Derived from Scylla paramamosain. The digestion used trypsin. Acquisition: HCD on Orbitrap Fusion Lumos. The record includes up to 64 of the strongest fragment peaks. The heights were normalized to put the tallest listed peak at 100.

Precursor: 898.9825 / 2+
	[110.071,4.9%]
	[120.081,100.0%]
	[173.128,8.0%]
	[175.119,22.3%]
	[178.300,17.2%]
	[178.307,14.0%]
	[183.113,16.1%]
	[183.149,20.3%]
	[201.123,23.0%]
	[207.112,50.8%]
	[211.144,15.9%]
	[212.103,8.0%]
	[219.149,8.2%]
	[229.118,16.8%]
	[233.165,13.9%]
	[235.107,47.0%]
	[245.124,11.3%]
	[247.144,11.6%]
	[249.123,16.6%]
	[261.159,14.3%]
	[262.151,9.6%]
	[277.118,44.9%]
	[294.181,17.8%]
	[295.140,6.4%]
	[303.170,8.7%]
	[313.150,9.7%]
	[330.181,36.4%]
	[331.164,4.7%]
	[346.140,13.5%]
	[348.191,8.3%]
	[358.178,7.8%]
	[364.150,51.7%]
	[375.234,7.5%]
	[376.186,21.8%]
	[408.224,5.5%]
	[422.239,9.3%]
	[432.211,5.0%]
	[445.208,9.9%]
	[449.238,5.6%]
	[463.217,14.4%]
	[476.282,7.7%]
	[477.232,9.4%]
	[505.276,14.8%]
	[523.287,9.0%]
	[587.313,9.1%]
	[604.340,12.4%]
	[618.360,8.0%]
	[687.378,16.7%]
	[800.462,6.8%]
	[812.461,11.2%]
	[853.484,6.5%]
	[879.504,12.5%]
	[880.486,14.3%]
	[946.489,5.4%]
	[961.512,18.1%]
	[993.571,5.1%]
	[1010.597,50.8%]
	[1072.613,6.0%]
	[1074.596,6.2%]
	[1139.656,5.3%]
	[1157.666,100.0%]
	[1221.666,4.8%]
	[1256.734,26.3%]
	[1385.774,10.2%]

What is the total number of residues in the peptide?
Length: 15 residues.

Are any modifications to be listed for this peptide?
Yes. Mods: oxidation on M10.

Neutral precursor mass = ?
Applying (m/z − 1.00728) × 2 yields 1795.950 Da.

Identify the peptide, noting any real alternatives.
ISFEVFLPIM[Oxidation]QTISR
Estimated probability: 0.99

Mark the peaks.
[(175.119, "y1"), (262.151, "y2"), (375.234, "y3"), (476.282, "y4"), (604.340, "y5"), (961.512, "y8"), (1074.596, "y9"), (1221.666, "y10"), (201.123, "b2"), (348.191, "b3"), (477.232, "b4"), (245.124, "y2-NH3"), (587.313, "y5-NH3"), (687.378, "y6-CH4SO"), (800.462, "y7-CH4SO"), (1010.597, "y9-CH4SO"), (1157.666, "y10-CH4SO"), (1256.734, "y11-CH4SO"), (1385.774, "y12-CH4SO"), (183.113, "b2-H2O"), (330.181, "b3-H2O"), (173.128, "a2"), (449.238, "a4"), (346.140, "int(SFE-H2O)"), (358.178, "int(PIM[Oxidation])"), (364.150, "int(SFE)"), (376.186, "int(FEV)"), (463.217, "int(SFEV)"), (120.081, "imm F")]

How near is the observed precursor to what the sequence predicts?
Against the calculated m/z of 898.9844, the error is -2.1 ppm.

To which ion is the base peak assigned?
m/z 120.081 is imm F: the immonium ion of phenylalanine.

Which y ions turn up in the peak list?
y1, y2, y3, y4, y5, y8, y9 and y10.